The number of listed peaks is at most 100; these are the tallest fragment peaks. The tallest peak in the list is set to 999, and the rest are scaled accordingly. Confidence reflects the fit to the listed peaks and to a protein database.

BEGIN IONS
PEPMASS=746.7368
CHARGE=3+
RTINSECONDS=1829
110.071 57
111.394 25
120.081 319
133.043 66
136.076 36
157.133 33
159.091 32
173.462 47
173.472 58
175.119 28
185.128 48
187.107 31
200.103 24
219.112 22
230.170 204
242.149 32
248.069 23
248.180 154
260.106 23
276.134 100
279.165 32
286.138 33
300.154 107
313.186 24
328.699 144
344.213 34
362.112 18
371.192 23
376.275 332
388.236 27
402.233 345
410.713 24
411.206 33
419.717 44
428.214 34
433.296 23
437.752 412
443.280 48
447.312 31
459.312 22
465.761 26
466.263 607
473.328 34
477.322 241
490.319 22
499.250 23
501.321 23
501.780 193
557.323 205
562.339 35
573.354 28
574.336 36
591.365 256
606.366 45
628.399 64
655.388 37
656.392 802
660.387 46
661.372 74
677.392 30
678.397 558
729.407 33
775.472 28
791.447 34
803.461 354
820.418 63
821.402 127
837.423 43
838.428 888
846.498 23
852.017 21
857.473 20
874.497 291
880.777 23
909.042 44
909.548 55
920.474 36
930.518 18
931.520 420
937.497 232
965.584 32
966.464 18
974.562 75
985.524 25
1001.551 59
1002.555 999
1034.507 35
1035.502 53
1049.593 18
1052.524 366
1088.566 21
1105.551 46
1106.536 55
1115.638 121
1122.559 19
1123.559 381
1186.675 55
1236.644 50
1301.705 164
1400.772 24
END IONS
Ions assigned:
  120.081 immonium F
  133.043 immonium C(cam)
  157.133 internal-AI-CO
  185.128 internal-AI
  200.103 internal-AGA
  219.112 internal-FA
  230.170 intact tag
  242.149 internal-GAI
  248.069 internal-C[Carbamidomethyl]S
  260.106 internal-VC[Carbamidomethyl]
  276.134 internal-FAG
  286.138 internal-ADV
  300.154 internal-IAD
  313.186 internal-VNV
  344.213 b1
  362.112 internal-C[Carbamidomethyl]SN
  371.192 internal-AIAD
  376.275 y1
  410.713 y5-H2O 2+
  411.206 y5-NH3 2+
  419.717 y5 2+
  443.280 b2
  459.312 y2-H2O
  477.322 y2
  557.323 b3
  573.354 y3-H2O
  574.336 y3-NH3
  591.365 y3
  628.399 a4
  656.392 b4
  660.387 y4-H2O
  661.372 y4-NH3
  678.397 y4
  803.461 b5
  820.418 y5-H2O
  821.402 y5-NH3
  838.428 y5
  846.498 a6
  857.473 b6-NH3
  874.497 b6
  920.474 y6-NH3
  931.520 b7
  937.497 y6
  974.562 a8
  985.524 b8-NH3
  1002.555 b8
  1034.507 y7-H2O
  1035.502 y7-NH3
  1052.524 y7
  1105.551 y8-H2O
  1106.536 y8-NH3
  1115.638 b9
  1123.559 y8
  1186.675 b10
  1236.644 y9
  1301.705 b11
  1400.772 b12
Interpretation: [TMT6plex]-NVNVFAGAIADVC[Carbamidomethyl]SNTK[TMT6plex] [near certain, 99%]
Theoretical neutral mass: 2237.1880 Da
Precursor mass error: +0.3 ppm
Matched intensity: 74%
Bond coverage: 16 of 16
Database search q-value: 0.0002
From protein: Uncharacterized protein (CTHT_0011900, G0S106)
Observed mass: 2237.189 Da
Stretches of unproven order: none

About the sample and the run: Organism(s): Thermochaetoides thermophila. The peptides result from digestion with trypsin. Instrument = Q Exactive Plus; fragmentation = HCD.